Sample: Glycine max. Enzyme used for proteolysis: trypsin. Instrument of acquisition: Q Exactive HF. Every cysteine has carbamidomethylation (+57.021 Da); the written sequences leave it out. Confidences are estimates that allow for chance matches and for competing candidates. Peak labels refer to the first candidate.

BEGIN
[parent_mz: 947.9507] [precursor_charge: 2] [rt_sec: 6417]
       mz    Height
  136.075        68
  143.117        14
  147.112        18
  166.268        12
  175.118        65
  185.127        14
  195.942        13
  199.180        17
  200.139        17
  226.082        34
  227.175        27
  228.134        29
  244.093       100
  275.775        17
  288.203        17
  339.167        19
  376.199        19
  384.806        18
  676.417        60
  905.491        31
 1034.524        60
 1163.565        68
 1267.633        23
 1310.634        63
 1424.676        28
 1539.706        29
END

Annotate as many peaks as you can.
175.118 = y1; 288.203 = y2; 676.417 = y5; 905.491 = y7; 1034.524 = y8; 1163.565 = y9; 1310.634 = y10; 1424.676 = y11; 244.093 = b2; 226.082 = b2-H2O; 339.167 = b3-H2O; 199.180 = int(IL-CO); 200.139 = int(NI-CO); 227.175 = int(IL); 228.134 = int(NI)

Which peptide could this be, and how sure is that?
ENINNFEENDFQILR (prob. 99%)

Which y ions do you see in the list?
y1, y2, y5, y7, y8, y9, y10 and y11.

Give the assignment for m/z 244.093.
It is b2 at m/z 244.093: the first 2 residues (EN), charge 1+.

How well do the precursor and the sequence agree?
Error in ppm: +0.6 (calculated m/z 947.9501).